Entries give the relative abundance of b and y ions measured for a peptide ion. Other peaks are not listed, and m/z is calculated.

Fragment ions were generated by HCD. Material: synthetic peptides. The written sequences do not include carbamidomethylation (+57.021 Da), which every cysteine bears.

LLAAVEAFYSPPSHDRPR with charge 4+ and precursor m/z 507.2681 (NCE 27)
175.119 = 4 "y1"
214.640 = 5 "y3++"
227.175 = 148 "b2"
272.172 = 19 "y2"
288.819 = 2 "y7+++"
298.213 = 43 "b3"
321.170 = 171 "y8+++"
340.683 = 3 "y5++"
350.181 = 40 "y9+++"
369.250 = 47 "b4"
384.199 = 10 "y6++"
404.535 = 34 "y10+++"
428.273 = 83 "y3"
432.725 = 155 "y7++"
453.558 = 20 "y11+++"
468.318 = 44 "b5"
477.237 = 8 "y12+++"
481.252 = 786 "y8++"
520.251 = 3 "y13+++"
524.768 = 999 "y9++"
543.300 = 4 "y4"
553.274 = 14 "y14+++"
576.953 = 5 "y15+++"
600.632 = 12 "y16+++"
606.299 = 941 "y10++"
638.327 = 5 "y17+++"
668.398 = 138 "b7"
679.834 = 329 "y11++"
715.352 = 263 "y12++"
767.391 = 5 "y6"
779.873 = 186 "y13++"
815.466 = 70 "b8"
829.408 = 54 "y14++"
864.443 = 12 "y7"
864.926 = 27 "y15++"
900.445 = 5 "y16++"
961.496 = 3 "y8"
978.529 = 5 "b9"

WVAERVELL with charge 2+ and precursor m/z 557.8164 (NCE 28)
132.102 = 74 "y1"
245.186 = 77 "y2"
286.155 = 149 "b2"
357.192 = 15 "b3"
435.727 = 38 "b7++"
492.269 = 22 "b8++"
629.398 = 30 "y5"
642.336 = 14 "b5"
741.404 = 20 "b6"
758.441 = 85 "y6"
829.478 = 999 "y7"
870.447 = 150 "b7"
928.546 = 224 "y8"
983.531 = 103 "b8"

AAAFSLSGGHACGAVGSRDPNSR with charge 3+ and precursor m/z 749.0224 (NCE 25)
214.119 = 160 "b3"
361.187 = 87 "b4"
448.219 = 82 "b5"
473.247 = 347 "y4"
742.345 = 290 "y14++"
770.855 = 221 "y15++"
799.366 = 697 "y16++"
829.397 = 103 "b18++"
842.882 = 999 "y17++"
886.910 = 468 "b19++"
899.424 = 414 "y18++"
899.437 = 414 "b10"
942.940 = 568 "y19++"
992.458 = 72 "b21++"
1016.474 = 169 "y20++"
1051.993 = 108 "y21++"

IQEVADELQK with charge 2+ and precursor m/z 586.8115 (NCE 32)
147.113 = 87 "y1"
242.150 = 791 "b2"
275.171 = 167 "y2"
352.185 = 7 "y6++"
371.193 = 304 "b3"
388.255 = 165 "y3"
401.719 = 34 "y7++"
470.261 = 26 "b4"
517.298 = 198 "y4"
530.269 = 36 "y9++"
541.298 = 5 "b5"
632.325 = 225 "y5"
656.325 = 21 "b6"
703.362 = 553 "y6"
785.368 = 46 "b7"
802.430 = 409 "y7"
898.452 = 3 "b8"
931.473 = 999 "y8"
1059.532 = 71 "y9"

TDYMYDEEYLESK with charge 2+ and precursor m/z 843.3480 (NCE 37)
147.113 = 121 "y1"
217.082 = 999 "b2"
234.145 = 525 "y2"
363.187 = 262 "y3"
380.145 = 829 "b3"
476.271 = 426 "y4"
511.186 = 54 "b4"
639.335 = 334 "y5"
768.377 = 136 "y6"
897.420 = 164 "y7"
1012.447 = 250 "y8"
1175.510 = 322 "y9"
1306.551 = 95 "y10"

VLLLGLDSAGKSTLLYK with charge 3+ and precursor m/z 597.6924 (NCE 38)
147.113 = 496 "y1"
213.160 = 999 "b2"
310.176 = 492 "y2"
326.244 = 199 "b3"
423.260 = 115 "y3"
490.792 = 49 "y9++"
534.308 = 125 "y10++"
536.344 = 77 "y4"
591.822 = 131 "y11++"
637.392 = 74 "y5"
648.364 = 99 "y12++"
676.875 = 303 "y13++"
724.424 = 184 "y6"
733.417 = 241 "y14++"
789.959 = 64 "y15++"
852.519 = 77 "y7"
909.540 = 212 "y8"
980.578 = 111 "y9"
1067.609 = 131 "y10"
1182.636 = 153 "y11"
1352.742 = 86 "y13"

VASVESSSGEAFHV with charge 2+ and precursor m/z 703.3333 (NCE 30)
171.113 = 529 "b2"
255.145 = 436 "y2"
258.145 = 514 "b3"
357.213 = 90 "b4"
402.214 = 160 "y3"
473.251 = 180 "y4"
486.256 = 72 "b5"
525.230 = 65 "y10++"
573.288 = 18 "b6"
602.293 = 67 "y5"
618.281 = 40 "y12++"
644.794 = 19 "b13++"
659.315 = 256 "y6"
660.320 = 69 "b7"
746.347 = 324 "y7"
747.352 = 96 "b8"
833.379 = 445 "y8"
920.411 = 987 "y9"
1049.453 = 999 "y10"
1148.522 = 192 "y11"
1235.554 = 393 "y12"
1306.591 = 79 "y13"

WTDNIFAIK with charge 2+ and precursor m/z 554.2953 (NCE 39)
147.113 = 999 "y1"
260.197 = 604 "y2"
288.134 = 49 "b2"
331.234 = 642 "y3"
478.302 = 824 "y4"
591.386 = 144 "y5"
705.429 = 253 "y6"
820.456 = 379 "y7"
921.504 = 496 "y8"

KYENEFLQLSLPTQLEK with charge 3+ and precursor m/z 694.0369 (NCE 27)
147.113 = 14 "y1"
276.155 = 12 "y2"
358.203 = 181 "y6++"
406.185 = 39 "b6++"
414.745 = 38 "y7++"
421.208 = 13 "b3"
462.727 = 102 "b7++"
517.298 = 16 "y4"
526.756 = 76 "b8++"
583.298 = 48 "b9++"
626.814 = 65 "b10++"
664.294 = 99 "b5"
715.398 = 999 "y6"
782.406 = 39 "b13++"
811.362 = 216 "b6"
828.483 = 155 "y7"
915.515 = 366 "y8"
924.446 = 239 "b7"
1028.599 = 192 "y9"
1052.505 = 259 "b8"
1156.657 = 46 "y10"
1165.589 = 39 "b9"
1252.621 = 63 "b10"
1365.705 = 38 "b11"

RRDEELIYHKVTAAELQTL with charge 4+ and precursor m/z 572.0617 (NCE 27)
132.102 = 365 "y1"
214.622 = 56 "b3++"
233.150 = 557 "y2"
279.143 = 29 "b4++"
343.664 = 21 "b5++"
400.206 = 16 "b6++"
447.574 = 268 "b10+++"
456.749 = 60 "b7++"
480.597 = 179 "b11+++"
514.279 = 82 "b12+++"
537.958 = 74 "b13+++"
538.280 = 109 "b8++"
561.637 = 165 "b14+++"
604.651 = 999 "b15+++"
606.810 = 155 "b9++"
642.346 = 800 "b16+++"
670.857 = 66 "b10++"
685.032 = 591 "b17+++"
710.379 = 35 "y18+++"
718.715 = 93 "b18+++"
720.391 = 56 "b11++"
806.434 = 31 "b13++"
841.952 = 38 "b14++"
906.474 = 171 "b15++"
963.016 = 107 "b16++"

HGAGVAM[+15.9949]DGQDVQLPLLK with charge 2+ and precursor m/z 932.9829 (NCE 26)
147.113 = 93 "y1"
195.088 = 191 "b2"
260.197 = 130 "y2"
266.125 = 111 "b3"
323.146 = 50 "b4"
373.281 = 17 "y3"
422.215 = 259 "b5"
470.334 = 999 "y4"
493.252 = 111 "b6"
577.748 = 60 "b12++"
583.418 = 168 "y5"
640.287 = 58 "b7"
641.778 = 155 "b13++"
698.320 = 209 "b14++"
711.476 = 108 "y6"
746.846 = 103 "b15++"
755.314 = 216 "b8"
803.388 = 32 "b16++"
810.545 = 171 "y7"
835.943 = 112 "y16++"
859.930 = 27 "b17++"
864.453 = 325 "y17++"
925.572 = 51 "y8"
940.394 = 25 "b10"
1055.421 = 181 "b11"
1110.652 = 219 "y10"
1154.490 = 86 "b12"
1225.679 = 66 "y11"
1282.548 = 126 "b13"
1372.714 = 29 "y12"
1395.632 = 428 "b14"
1443.751 = 107 "y13"
1599.841 = 28 "y15"

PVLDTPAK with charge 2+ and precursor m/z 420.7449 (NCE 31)
147.113 = 215 "y1"
197.128 = 479 "b2"
218.150 = 59 "y2"
310.213 = 50 "b3"
315.203 = 558 "y3"
372.219 = 26 "y7++"
416.250 = 410 "y4"
425.239 = 91 "b4"
526.287 = 93 "b5"
531.277 = 204 "y5"
623.340 = 15 "b6"
644.361 = 999 "y6"
694.377 = 17 "b7"
743.430 = 458 "y7"